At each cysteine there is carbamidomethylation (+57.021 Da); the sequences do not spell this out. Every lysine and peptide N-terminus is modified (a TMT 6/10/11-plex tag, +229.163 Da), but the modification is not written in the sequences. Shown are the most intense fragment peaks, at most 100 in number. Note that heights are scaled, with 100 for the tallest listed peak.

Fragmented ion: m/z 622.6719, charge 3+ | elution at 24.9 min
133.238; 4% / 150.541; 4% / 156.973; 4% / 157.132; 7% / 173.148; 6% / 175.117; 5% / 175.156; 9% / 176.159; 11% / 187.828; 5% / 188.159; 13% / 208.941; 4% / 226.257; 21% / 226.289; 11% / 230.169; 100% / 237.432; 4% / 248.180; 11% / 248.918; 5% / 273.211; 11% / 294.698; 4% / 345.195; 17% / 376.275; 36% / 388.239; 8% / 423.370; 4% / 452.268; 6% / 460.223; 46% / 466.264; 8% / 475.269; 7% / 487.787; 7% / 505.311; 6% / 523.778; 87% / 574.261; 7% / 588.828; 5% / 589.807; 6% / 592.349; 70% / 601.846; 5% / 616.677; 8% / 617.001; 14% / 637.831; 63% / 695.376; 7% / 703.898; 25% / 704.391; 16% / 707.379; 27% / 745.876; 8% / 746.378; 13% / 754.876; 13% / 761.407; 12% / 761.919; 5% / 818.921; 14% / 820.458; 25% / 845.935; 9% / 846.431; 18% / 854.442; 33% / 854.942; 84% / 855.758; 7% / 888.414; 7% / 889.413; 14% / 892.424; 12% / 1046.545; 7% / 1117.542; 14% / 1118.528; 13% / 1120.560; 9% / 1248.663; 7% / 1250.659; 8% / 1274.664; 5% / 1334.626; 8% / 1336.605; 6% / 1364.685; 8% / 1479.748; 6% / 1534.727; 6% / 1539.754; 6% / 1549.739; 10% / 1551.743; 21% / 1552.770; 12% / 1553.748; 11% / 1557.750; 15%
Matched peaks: {"230.169": "cleaved tag", "345.195": "b1+", "376.275": "y1+", "460.223": "b2+", "466.264": "b4++", "505.311": "y2+", "523.778": "b5++", "574.261": "b3+", "592.349": "y3+", "616.677": "parent-H2O+++", "617.001": "parent-NH3+++", "637.831": "b7++", "695.376": "y8-NH3++", "703.898": "y8++", "707.379": "y4+", "745.876": "b9++", "746.378": "b9++ iso1", "761.407": "y9++", "820.458": "y5+", "1046.545": "b5+", "1274.664": "b7+"}
Assignment: DDNKDIDSEK
Match probability: 0.99
Modifications: only the fixed ones; Formula: C70[13C]12H135N16[15N]3O29; Monoisotopic mass: 1864.9987 Da; Mass error: -2.6 ppm; Intensity explained: 50%; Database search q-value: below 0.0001; Protein match: Transcription elongation regulator 1 (TCERG1, O14776); Location: 631-640; Protein's organism: Homo sapiens; Measured neutral mass: 1864.994 Da

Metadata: The biological source of the sample is Homo sapiens. The sample: strain: SaOS-2; material: osteosarcoma cells; tmt mix: MST4 overexpression and empty vector control, three replicates each. Digestion of the proteins employed trypsin. Acquired on Orbitrap Fusion with HCD.